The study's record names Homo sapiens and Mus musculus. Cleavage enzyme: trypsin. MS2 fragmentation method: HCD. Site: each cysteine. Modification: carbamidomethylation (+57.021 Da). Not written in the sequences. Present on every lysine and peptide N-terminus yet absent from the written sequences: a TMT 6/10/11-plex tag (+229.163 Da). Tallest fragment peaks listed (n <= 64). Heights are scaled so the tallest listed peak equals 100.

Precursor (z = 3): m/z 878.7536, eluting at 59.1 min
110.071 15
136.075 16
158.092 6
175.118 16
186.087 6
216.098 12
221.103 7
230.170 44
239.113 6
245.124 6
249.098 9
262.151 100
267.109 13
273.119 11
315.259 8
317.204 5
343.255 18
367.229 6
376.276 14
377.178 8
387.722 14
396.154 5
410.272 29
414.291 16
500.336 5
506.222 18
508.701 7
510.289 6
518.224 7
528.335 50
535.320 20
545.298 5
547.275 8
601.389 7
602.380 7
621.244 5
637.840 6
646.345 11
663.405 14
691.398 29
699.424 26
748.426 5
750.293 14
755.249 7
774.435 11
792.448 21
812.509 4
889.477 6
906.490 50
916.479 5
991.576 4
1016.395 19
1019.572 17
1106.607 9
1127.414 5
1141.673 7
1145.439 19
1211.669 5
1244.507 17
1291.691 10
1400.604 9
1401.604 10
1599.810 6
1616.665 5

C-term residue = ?
The residue is arginine (R).

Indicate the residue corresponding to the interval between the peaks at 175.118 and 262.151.
The difference is 87.033, which corresponds to serine (S), residue mass 87.032.

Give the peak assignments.
- 110.071: Imm-H
- 136.075: Imm-Y
- 158.092: y1-NH3
- 175.118: y1
- 186.087: internal AN
- 216.098: internal TN
- 230.170: whole tag
- 239.113: internal EH-CO
- 245.124: y2-NH3
- 249.098: internal EH-H2O
- 262.151: y2
- 267.109: internal EH
- 273.119: internal SQG
- 315.259: a1
- 343.255: b1
- 377.178: y3
- 396.154: internal EHE
- 414.291: b2
- 500.336: a3
- 506.222: y4
- 508.701: y8^2
- 528.335: b3
- 621.244: y5
- 663.405: a4
- 691.398: b4
- 750.293: y6
- 774.435: b5-H2O
- 792.448: b5
- 906.490: b6
- 991.576: a7
- 1016.395: y8
- 1019.572: b7
- 1106.607: b8
- 1127.414: y9-H2O
- 1145.439: y9
- 1244.507: y10
- 1291.691: b10
- 1400.604: y12
- 1401.604: y12 isotope

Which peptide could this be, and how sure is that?
LANYTNLSQGVVEHEEDEDSR
Certainty: high, 99%